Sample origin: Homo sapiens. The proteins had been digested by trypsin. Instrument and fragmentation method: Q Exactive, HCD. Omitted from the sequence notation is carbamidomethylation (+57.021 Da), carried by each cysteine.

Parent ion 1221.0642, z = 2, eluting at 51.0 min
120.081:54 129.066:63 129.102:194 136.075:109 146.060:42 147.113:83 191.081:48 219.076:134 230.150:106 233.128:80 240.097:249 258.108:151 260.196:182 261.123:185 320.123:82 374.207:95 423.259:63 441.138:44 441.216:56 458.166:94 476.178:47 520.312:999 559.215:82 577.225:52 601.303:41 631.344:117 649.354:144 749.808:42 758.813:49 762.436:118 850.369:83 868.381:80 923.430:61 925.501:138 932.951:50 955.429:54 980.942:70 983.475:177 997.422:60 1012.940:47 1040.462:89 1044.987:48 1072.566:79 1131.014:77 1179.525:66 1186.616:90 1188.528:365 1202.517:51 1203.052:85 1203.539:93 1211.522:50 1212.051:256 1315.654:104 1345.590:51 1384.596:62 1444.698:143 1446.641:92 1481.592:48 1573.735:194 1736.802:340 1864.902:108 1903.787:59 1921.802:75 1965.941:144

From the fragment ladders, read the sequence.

The precursor at m/z 1221.0642 with charge 2+ has a neutral mass of 2440.114 Da.

y-ion series, C-terminus onward, starting at 19.018 (water plus a proton):
y1 147.113: +128.095 = K
y2 260.196: +113.083 = L/I
y3 423.259: +163.063 = Y
y4 520.312: +97.053 = P
y5 649.354: +129.042 = E
y6 762.436: +113.082 = L/I
y7 925.501: +163.065 = Y
y8 1072.566: +147.065 = F
y9 1186.616: +114.050 = N
y10 1315.654: +129.038 = E
y11 1444.698: +129.044 = E
y12 1573.735: +129.037 = E
y13 1736.802: +163.067 = Y
y14 1864.902: +128.100 = K
y15 1965.941: +101.039 = T
MH+ - last y ion: 475.18 = unidentified residues

Beginning at a proton (1.007), read the b ions from the N-terminus:
b2 258.108: +257.101 = maybe A + W, or C(+57.02) + P, or E + Q; order not shown
b? 476.178: +218.070 = maybe A + M(+15.99), or M + S; order not shown
b? 577.225: +101.047 = T
b? 868.381: +291.156 = maybe K + Y; order not shown
b? 997.422: +129.041 = E
b? 1921.802: +924.380 = unidentified residues

Combined: <257.101><218.070>TKYEEENFYLEPYLK. These steps give only the mass of each gap. Mass does not tell L from I, so L stands for either.

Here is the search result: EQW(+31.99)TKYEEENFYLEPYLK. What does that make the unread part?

257.101: EQ, 257.101 by calculation
218.070: W(+31.99), 218.069 by calculation
Total: 2440.111 Da calculated, 2440.114 Da from the precursor.

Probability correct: 0.90
Marked peaks: 120.081 immonium F, 129.102 y1-18, 136.075 immonium Y, 147.113 y1, 230.150 int(TK), 233.128 int(PY-28), 240.097 b2-18, 258.108 b2, 260.196 y2, 261.123 int(PY), 320.123 int(W(+31.99)T), 374.207 int(PYL), 423.259 y3, 458.166 b3-18, 476.178 b3, 520.312 y4, 559.215 b4-18, 577.225 b4, 631.344 y5-18, 649.354 y5, 749.808 b11-18^2+, 758.813 b11^2+, 762.436 y6, 850.369 b6-18, 868.381 b6, 925.501 y7, 932.951 y14^2+, 983.475 y15^2+, 997.422 b7, 1072.566 y8, 1186.616 y9, 1212.051 parent-18^2+, 1315.654 y10, 1444.698 y11, 1573.735 y12, 1736.802 y13, 1864.902 y14, 1903.787 b14-18, 1921.802 b14, 1965.941 y15